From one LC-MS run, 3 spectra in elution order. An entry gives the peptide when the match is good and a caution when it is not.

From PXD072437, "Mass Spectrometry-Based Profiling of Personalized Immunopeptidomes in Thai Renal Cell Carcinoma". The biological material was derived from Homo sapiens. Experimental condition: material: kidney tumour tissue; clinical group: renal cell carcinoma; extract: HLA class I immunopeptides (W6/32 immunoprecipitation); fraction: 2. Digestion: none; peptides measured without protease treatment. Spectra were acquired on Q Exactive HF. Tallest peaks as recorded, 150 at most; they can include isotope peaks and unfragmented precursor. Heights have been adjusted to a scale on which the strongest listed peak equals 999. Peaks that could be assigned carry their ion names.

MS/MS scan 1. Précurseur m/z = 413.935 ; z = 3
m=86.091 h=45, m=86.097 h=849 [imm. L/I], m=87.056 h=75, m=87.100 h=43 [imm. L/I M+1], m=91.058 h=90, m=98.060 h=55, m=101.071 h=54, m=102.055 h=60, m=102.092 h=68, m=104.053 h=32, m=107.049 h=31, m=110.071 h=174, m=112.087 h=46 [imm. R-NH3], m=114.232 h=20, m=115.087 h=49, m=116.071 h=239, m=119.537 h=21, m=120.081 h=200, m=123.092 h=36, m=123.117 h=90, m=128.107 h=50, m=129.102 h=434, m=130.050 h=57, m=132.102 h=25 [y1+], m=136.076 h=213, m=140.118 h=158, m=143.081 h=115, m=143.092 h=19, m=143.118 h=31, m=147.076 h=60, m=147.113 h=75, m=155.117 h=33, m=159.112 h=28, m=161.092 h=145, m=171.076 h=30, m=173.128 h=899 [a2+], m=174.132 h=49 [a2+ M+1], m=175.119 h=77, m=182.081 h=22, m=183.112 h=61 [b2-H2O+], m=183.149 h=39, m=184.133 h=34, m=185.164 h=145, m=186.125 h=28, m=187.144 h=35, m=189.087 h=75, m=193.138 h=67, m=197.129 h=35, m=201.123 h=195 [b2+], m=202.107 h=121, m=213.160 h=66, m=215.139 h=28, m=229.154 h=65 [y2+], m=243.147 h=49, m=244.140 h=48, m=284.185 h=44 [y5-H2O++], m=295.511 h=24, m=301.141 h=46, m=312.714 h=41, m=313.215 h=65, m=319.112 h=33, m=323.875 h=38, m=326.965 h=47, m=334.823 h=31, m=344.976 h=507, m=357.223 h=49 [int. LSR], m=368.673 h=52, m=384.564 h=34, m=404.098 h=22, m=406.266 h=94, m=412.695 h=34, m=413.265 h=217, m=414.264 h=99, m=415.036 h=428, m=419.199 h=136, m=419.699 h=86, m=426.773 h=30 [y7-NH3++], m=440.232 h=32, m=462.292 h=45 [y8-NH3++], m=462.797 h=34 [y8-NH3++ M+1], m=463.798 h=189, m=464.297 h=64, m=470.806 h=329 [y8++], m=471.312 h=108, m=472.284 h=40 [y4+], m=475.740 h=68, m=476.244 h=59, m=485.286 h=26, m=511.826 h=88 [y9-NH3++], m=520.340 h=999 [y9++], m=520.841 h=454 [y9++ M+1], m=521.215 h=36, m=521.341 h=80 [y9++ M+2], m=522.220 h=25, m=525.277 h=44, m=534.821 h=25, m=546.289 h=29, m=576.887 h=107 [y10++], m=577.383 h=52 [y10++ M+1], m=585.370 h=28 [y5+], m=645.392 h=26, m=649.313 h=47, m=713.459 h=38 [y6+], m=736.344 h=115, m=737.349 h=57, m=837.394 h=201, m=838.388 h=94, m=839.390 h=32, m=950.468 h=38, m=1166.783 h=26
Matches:
1) SLVARKLSRPL (confidence 0.95)
Modified residues: none
Monoisotopic mass: 1238.7823 Da
Bonds covered: 8 of 10
Order not fixed by the main ion series: A4-R5, S8-R9

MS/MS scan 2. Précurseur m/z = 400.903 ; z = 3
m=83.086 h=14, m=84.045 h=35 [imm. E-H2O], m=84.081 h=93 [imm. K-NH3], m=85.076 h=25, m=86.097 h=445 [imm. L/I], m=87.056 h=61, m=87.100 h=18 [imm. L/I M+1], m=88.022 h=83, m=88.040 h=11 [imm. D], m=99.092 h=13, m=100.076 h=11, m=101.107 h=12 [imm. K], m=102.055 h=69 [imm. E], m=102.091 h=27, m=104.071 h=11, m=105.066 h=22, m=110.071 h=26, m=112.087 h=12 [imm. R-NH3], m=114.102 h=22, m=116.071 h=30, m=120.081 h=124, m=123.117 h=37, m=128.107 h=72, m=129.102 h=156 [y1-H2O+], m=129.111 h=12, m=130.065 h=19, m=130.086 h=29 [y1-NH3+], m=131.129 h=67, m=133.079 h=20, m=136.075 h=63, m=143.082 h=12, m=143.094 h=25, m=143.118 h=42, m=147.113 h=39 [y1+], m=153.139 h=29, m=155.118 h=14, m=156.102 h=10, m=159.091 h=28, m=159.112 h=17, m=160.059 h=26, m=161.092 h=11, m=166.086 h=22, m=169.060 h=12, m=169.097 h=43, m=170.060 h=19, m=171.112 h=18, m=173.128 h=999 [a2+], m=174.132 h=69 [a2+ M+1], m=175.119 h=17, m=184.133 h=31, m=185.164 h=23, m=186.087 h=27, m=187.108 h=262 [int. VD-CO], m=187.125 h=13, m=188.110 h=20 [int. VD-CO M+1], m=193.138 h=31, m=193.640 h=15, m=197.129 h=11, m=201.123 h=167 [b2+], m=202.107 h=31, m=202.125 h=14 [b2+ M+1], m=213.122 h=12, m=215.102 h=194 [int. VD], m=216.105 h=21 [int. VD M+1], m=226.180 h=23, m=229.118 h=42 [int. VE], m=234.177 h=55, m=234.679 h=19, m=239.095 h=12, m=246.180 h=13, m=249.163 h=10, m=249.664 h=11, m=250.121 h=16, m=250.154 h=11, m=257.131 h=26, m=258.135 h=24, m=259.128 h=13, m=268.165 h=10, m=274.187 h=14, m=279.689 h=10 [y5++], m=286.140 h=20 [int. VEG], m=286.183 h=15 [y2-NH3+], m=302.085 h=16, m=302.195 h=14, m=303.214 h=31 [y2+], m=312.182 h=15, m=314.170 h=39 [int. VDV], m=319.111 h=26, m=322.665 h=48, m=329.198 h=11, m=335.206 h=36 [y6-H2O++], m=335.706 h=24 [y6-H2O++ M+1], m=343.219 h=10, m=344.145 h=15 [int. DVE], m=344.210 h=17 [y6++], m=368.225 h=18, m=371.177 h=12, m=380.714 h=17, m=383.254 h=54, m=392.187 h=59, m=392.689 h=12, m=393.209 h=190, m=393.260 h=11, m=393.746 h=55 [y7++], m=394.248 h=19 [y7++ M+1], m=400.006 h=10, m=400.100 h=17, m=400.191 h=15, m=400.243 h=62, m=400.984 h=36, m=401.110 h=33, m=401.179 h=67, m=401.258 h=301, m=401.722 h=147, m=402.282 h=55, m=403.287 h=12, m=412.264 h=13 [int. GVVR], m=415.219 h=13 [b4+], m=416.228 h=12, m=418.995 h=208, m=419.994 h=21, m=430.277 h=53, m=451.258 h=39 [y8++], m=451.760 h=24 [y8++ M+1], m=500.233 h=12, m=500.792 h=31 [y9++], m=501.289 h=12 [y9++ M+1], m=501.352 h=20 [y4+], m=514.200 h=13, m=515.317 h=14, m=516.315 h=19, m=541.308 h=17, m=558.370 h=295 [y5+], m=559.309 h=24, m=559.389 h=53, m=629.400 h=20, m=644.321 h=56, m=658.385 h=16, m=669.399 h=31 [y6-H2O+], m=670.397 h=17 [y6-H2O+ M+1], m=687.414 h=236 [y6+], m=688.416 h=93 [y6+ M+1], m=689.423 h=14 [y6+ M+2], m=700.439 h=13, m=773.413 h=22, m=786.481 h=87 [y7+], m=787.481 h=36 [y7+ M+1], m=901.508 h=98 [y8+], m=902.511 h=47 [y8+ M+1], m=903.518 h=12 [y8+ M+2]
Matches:
1) SIVDVEGVVRK (confidence 0.99)
Modified residues: none
Monoisotopic mass: 1199.6874 Da
Bonds covered: 8 of 10
Order not fixed by the main ion series: S1-I2

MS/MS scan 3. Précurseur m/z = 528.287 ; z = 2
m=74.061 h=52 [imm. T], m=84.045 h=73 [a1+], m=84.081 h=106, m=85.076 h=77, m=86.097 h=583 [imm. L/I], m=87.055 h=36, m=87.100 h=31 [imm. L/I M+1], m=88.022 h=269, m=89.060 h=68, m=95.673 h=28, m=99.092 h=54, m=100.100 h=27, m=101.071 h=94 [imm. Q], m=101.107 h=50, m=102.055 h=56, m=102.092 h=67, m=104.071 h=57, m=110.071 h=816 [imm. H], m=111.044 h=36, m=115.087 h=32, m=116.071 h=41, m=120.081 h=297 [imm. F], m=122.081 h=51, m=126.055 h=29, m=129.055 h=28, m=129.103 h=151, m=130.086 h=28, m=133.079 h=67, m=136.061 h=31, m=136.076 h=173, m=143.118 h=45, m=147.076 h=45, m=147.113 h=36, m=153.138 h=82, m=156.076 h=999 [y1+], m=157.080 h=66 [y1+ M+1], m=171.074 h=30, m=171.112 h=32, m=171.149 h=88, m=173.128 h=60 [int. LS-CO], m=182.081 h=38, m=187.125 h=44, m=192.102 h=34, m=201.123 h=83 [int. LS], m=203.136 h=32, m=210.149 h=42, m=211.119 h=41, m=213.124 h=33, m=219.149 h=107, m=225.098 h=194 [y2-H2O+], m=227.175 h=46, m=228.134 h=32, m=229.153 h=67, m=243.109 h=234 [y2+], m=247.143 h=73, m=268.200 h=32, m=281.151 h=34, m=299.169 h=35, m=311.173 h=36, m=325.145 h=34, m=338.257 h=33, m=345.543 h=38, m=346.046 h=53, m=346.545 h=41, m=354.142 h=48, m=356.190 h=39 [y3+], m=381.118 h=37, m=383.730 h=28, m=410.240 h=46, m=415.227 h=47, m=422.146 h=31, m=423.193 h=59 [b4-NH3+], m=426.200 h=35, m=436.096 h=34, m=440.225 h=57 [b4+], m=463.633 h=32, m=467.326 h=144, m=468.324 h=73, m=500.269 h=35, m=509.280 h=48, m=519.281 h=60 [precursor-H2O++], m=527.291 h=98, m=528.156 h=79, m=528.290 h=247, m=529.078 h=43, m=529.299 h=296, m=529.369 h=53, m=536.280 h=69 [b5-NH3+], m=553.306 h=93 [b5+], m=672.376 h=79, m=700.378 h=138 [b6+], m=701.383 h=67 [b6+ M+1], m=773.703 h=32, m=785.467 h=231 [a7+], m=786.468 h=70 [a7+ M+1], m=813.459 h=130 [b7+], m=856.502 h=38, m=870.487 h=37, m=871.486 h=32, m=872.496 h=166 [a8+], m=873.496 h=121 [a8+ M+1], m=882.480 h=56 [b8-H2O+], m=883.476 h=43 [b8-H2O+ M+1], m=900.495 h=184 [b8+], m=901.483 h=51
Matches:
1) [-17.0265]-QTARLFLSH (confidence 0.40)
2) another sequence or form (confidence 0.60)